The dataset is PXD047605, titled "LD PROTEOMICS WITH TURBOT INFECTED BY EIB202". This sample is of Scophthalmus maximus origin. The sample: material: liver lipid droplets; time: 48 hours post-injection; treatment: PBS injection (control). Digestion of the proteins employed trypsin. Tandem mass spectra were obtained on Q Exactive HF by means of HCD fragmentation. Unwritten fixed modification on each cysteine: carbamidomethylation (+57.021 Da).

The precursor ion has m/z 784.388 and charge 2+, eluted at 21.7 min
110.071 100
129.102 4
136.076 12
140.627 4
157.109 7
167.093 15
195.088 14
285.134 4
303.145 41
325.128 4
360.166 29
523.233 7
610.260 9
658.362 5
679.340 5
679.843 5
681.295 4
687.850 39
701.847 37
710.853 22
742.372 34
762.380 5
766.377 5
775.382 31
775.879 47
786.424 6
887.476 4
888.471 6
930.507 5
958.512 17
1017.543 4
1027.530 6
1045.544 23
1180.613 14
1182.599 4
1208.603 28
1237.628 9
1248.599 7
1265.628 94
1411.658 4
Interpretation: RPIYQQTASYGHF, very high, 99%
Mods: none
Explained intensity: 79%
Backbone bonds with an ion: 9 of 12
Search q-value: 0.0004
Source protein: S-adenosylmethionine synthase (mat1a, A0A8D3DH34)
Protein positions: 367-379
Protein's organism: Scophthalmus maximus
Precursor neutral mass: 1566.761 Da
Ions assigned:
110.071 100 H immonium
129.102 4 unassigned
136.076 12 Y immonium
140.627 4 unassigned
157.109 7 unassigned
167.093 15 int. GH-28
195.088 14 int. GH
285.134 4 y2-18
303.145 41 y2
325.128 4 unassigned
360.166 29 y3
523.233 7 y4
610.260 9 y5
658.362 5 b5
679.340 5 unassigned
679.843 5 unassigned
681.295 4 y6
687.850 39 unassigned
701.847 37 b12^2
710.853 22 unassigned
742.372 34 unassigned
762.380 5 unassigned
766.377 5 unassigned
775.382 31 precursor-18^2
775.879 47 precursor-17^2
786.424 6 b6
887.476 4 b7
888.471 6 unassigned
930.507 5 unassigned
958.512 17 b8
1017.543 4 a9
1027.530 6 b9-18
1045.544 23 b9
1180.613 14 a10
1182.599 4 unassigned
1208.603 28 b10
1237.628 9 a11
1248.599 7 b11-17
1265.628 94 b11
1411.658 4 y12